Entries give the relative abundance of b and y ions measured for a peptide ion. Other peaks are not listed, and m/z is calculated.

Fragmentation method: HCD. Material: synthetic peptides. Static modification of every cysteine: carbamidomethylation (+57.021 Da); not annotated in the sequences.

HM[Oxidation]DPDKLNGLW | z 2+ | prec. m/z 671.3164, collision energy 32
205.097 = 819 "y1+"
285.102 = 869 "b2+"
318.181 = 270 "y2+"
400.129 = 999 "b3+"
484.219 = 130 "b8++"
512.729 = 270 "b9++"
569.271 = 490 "b10++"
612.208 = 529 "b5+"
730.425 = 110 "y6+"
740.303 = 270 "b6+"
942.504 = 719 "y8+"
967.430 = 110 "b8+"
1024.452 = 140 "b9+"
1057.531 = 290 "y9+"
1204.567 = 190 "y10+"

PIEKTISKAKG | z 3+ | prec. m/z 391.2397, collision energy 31
202.137 = 20 "y4++"
204.134 = 340 "y2+"
211.144 = 290 "b2+"
245.653 = 120 "y5++"
275.171 = 370 "y3+"
285.168 = 130 "b5++"
302.195 = 60 "y6++"
340.187 = 210 "b3+"
341.710 = 40 "b6++"
352.719 = 50 "y7++"
403.266 = 220 "y4+"
416.766 = 340 "y8++"
449.274 = 20 "b8++"
468.282 = 170 "b4+"
481.287 = 420 "y9++"
484.792 = 20 "b9++"
490.298 = 999 "y5+"
537.830 = 529 "y10++"
569.329 = 110 "b5+"
603.382 = 310 "y6+"
704.430 = 450 "y7+"
832.525 = 140 "y8+"
961.568 = 40 "y9+"

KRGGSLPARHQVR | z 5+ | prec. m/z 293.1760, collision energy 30
175.119 = 569 "y1+"
200.127 = 60 "b4++"
243.643 = 160 "b5++"
270.156 = 150 "y4++"
274.187 = 270 "y2+"
285.203 = 20 "b2+"
288.503 = 140 "y7+++"
326.198 = 40 "y8+++"
348.207 = 130 "y5++"
348.711 = 50 "b7++"
383.725 = 699 "y6++"
384.230 = 360 "b8++"
399.246 = 50 "b4+"
402.246 = 270 "y3+"
432.252 = 999 "y7++"
486.278 = 40 "b5+"
488.794 = 30 "y8++"
532.310 = 30 "y9++"
539.305 = 280 "y4+"

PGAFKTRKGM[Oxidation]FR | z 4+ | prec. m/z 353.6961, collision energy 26
155.081 = 50 "b2+"
175.119 = 30 "y1+"
226.119 = 90 "b3+"
304.501 = 20 "y7+++"
322.187 = 40 "y2+"
347.199 = 20 "y8+++"
373.187 = 20 "b4+"
396.222 = 210 "y9+++"
405.724 = 30 "y6++"
419.901 = 170 "y10+++"
438.908 = 999 "y11+++"
456.248 = 240 "y7++"
520.295 = 170 "y8++"
593.829 = 160 "y9++"

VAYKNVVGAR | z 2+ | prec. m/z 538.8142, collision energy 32
171.113 = 360 "b2+"
175.119 = 420 "y1+"
303.178 = 490 "y3+"
334.176 = 130 "b3+"
372.230 = 210 "y7++"
402.246 = 899 "y4+"
453.761 = 300 "y8++"
501.314 = 230 "y5+"
576.314 = 50 "b5+"
615.357 = 999 "y6+"
675.382 = 30 "b6+"
743.452 = 440 "y7+"
906.516 = 999 "y8+"
977.553 = 450 "y9+"

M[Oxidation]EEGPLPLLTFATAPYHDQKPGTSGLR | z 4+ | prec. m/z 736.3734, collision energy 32
175.119 = 150 "y1+"
277.085 = 220 "b2+"
344.193 = 110 "y7++"
406.128 = 140 "b3+"
529.783 = 70 "y10++"
598.313 = 200 "y11++"
673.286 = 619 "b6+"
679.844 = 80 "y12++"
687.378 = 659 "y7+"
728.371 = 999 "y13++"
763.889 = 330 "y14++"
770.339 = 90 "b7+"
814.413 = 390 "y15++"
849.932 = 679 "y16++"
883.423 = 410 "b8+"
923.466 = 490 "y17++"
943.532 = 210 "y9+"
973.990 = 669 "y18++"
996.507 = 70 "b9+"
1030.532 = 200 "y19++"
1058.559 = 120 "y10+"
1097.555 = 90 "b10+"
1135.600 = 140 "y21++"
1195.618 = 70 "y11+"
1455.734 = 160 "y13+"